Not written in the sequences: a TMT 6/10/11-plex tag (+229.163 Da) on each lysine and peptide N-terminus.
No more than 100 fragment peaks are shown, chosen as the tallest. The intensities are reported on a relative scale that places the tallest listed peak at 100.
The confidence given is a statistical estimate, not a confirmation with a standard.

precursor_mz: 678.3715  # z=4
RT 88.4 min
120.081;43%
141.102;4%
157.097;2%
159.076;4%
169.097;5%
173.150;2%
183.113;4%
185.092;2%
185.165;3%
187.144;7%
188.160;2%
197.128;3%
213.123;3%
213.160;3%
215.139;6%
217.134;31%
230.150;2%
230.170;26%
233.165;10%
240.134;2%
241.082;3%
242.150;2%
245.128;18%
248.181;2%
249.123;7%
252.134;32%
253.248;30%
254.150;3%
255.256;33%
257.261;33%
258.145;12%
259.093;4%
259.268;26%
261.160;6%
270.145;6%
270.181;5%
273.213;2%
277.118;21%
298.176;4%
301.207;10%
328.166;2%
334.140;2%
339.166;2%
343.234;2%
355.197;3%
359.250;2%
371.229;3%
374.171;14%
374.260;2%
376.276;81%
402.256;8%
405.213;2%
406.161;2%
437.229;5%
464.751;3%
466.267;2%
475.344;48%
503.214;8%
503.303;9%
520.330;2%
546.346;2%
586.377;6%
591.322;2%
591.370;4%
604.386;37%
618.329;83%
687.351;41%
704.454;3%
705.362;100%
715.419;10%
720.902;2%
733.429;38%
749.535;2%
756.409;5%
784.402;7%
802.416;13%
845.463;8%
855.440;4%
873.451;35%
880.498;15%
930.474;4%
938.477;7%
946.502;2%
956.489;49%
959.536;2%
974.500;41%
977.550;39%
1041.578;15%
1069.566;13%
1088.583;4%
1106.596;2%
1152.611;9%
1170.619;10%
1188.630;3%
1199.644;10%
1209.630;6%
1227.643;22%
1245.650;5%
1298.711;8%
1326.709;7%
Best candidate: ATTDSPATLTGVIFEPFEEVK
Chance of being right: 99%
Mods: only the fixed ones
Chemical formula: C118[13C]8H198N24[15N]2O39
Mass error: +1.9 ppm
Explained intensity: 80%
Bonds covered: 17 of 20
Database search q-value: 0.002
Specificity: one end was not made by the enzyme
Stretches of unproven order: L9-T10, V12-F14
Identified fragments: immonium F 120.081; internal-PA-28 141.102; internal-GV 157.097; internal-TG 159.076; internal-PA 169.097; internal-SP 185.092; internal-VI-28 185.165; internal-TL-28 187.144; internal-TL-18 197.128; internal-VI 213.160; internal-TL 215.139; internal-PF-28 217.134; cleaved tag 230.170; internal-IF-28 233.165; internal-TGV-18 240.134; internal-EE-18 241.082; internal-PF 245.128; internal-FE-28 249.123; internal-PAT-18 252.134; internal-TGV 258.145; internal-EE 259.093; internal-IF 261.160; internal-PAT 270.145; internal-GVI 270.181; a1 273.213; internal-FE 277.118; b1 301.207; y1-17 359.250; internal-LTGV 371.229; internal-FEP 374.171; a2 374.260; y1 376.276; b2 402.256; internal-FEE 406.161; y2 475.344; internal-EPFE 503.214; b3 503.303; y3-18 586.377; y3 604.386; b4 618.329; b5-18 687.351; b5 705.362; y4-18 715.419; y4 733.429; b6-18 784.402; b6 802.416; b7-18 855.440; b7 873.451; y5 880.498; a8 946.502; b8-18 956.489; y6-18 959.536; b8 974.500; y6 977.550; b9-18 1069.566; y7-18 1088.583; y7 1106.596; b10-18 1170.619; b10 1188.630; b11-18 1227.643; b11 1245.650; b12-18 1326.709

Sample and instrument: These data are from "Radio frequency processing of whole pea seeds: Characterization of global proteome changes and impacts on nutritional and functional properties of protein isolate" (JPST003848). Taxonomy: Lathyrus oleraceus subsp. oleraceus. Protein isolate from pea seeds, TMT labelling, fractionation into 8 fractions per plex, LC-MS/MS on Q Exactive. Recorded for this sample: material: seed protein isolate. Protein digestion was performed with trypsin. Data were collected on Q Exactive.